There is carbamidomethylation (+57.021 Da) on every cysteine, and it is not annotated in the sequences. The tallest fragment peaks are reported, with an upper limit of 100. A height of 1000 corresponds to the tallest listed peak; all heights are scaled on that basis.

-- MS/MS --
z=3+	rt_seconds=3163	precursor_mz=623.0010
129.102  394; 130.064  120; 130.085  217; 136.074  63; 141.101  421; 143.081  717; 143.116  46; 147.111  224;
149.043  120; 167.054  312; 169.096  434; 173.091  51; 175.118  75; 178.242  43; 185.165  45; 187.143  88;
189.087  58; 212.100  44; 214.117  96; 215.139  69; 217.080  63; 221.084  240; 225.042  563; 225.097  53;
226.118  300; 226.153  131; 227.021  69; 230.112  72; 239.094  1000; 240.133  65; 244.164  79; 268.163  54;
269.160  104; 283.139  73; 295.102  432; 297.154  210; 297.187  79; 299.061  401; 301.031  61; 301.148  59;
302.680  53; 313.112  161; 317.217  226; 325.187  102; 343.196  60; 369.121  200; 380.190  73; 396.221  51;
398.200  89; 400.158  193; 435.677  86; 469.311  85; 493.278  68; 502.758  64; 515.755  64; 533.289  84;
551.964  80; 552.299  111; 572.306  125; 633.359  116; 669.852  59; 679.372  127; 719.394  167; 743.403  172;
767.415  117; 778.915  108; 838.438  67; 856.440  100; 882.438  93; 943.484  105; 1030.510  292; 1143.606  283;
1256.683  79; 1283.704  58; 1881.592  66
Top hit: AAAPAGATILSSHSVTDGLK (prob. 99%)
Calculated mass: 1865.9847 Da
Share of listed intensity explained: 40%
Bond coverage: 14 of 19
Protein match: Sigma-54 dependent DNA-binding response regulator (NITMOv2_0987, A0A0K2G992)
Protein's organism: Nitrospira moscoviensis
Observed mass: 1865.981 Da
Peaks accounted for: y1-H2O (129.10); y1-NH3 (130.09); b2 (143.08); y1 (147.11); GAT-H2O internal (212.10); b3 (214.12); PAG internal (226.12); GAT internal (230.11); AAP internal (240.13); APAG internal (297.15); AGAT internal (301.15); y3 (317.22); GATI internal (343.20); PAGAT internal (398.20); y10++ (515.76); y5 (533.29); y17+++ (551.96); y17+++ M+1 (552.30); y11++ (572.31); y13++ (679.37); y7 (719.39); y15++ (743.40); y16++ (778.92); y8-H2O (838.44); y8 (856.44); y9 (943.48); y10 (1030.51); y11 (1143.61); y12 (1256.68)

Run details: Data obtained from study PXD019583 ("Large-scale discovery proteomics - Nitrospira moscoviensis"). Sample origin: Nitrospira moscoviensis. The digest was prepared with trypsin. The instrument used was Q Exactive.